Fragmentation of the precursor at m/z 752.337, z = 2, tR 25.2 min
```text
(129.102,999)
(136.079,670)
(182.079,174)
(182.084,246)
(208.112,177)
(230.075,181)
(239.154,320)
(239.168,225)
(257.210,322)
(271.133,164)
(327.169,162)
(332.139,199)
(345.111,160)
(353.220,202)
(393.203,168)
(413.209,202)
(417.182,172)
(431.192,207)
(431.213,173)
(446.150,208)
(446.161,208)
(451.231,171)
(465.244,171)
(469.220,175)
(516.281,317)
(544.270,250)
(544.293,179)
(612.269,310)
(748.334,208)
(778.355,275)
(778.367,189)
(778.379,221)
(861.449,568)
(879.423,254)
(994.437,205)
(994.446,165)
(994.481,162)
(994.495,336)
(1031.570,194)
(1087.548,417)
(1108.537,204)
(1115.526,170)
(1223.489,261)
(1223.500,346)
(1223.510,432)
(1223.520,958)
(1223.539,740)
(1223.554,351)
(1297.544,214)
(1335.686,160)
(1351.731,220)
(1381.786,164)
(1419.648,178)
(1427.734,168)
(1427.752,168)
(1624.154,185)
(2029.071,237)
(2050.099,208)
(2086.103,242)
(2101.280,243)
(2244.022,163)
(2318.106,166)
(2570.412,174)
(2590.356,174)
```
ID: IPSM(ox)VSFTDNDVY [90%]
Calculated mass: 1502.6599 Da | Explained intensity: 14% | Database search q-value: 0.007 | Protein: Heat shock 70 kDa protein 13 (HSPA13, P48723) | Order not shown by the fragments: I1-V5, S6-F7, N10-D11
What each peak is: b11 (1223.520), a5 (516.281), b8 (879.423), b5 (544.270), b7 (778.379), y1 (182.079), b9 (994.446)

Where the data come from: Material from Homo sapiens was analysed. Recorded for this sample: run type: fraction series; strain: IHW09084; material: HLA-homozygous B lymphoblastoid cells; medium: RPMI with 15% fetal bovine serum and sodium pyruvate; extract: HLA-DQ-bound peptides (SPVL3 antibody affinity eluate); fraction: RP-HPLC fraction 24. Prep note: protease digestion skipped. MS instrument: TripleTOF 5600.